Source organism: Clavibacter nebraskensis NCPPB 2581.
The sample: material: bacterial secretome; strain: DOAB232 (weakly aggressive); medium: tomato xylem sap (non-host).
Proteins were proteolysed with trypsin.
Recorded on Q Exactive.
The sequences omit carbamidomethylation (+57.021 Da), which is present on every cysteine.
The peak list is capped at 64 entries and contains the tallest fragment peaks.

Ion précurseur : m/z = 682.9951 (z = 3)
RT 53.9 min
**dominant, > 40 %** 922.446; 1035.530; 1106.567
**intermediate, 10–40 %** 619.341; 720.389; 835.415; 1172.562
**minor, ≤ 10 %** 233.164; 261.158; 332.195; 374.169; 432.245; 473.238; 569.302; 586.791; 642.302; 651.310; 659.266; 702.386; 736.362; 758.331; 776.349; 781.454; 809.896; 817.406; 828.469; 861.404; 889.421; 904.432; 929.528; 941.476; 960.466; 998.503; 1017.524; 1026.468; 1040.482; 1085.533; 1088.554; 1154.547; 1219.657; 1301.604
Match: GANWFGLESSGCVLHGLDK
Confidence: secure
Other possibilities: none close
Elemental formula: C90H135N25O28S
Theoretical neutral mass: 2045.9629 Da
Matched intensity: 19%
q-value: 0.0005
From protein: Endoglucanase (cel, A0AAI9EL30)
Protein positions: 66-84
Species: Clavibacter nebraskensis
Interpreted peaks: 432.245 [y4+], 569.302 [y5+], 781.454 [y7+], 941.476 [y8+], 998.503 [y9+], 1085.533 [y10+], 1172.562 [y11+], 586.791 [y11++], 1301.604 [y12+], 651.310 [y12++], 736.362 [y14++], 809.896 [y15++], 1154.547 [y11-H2O+], 642.302 [y12-H2O++]
Probable co-eluting peptide: FLALSDTPFEVK [z=2] - 261.158 [b2+], 332.195 [b3+], 619.341 [y5+], 720.389 [y6+], 835.415 [y7+], 922.446 [y8+], 1035.530 [y9+], 1106.567 [y10+], 1219.657 [y11+]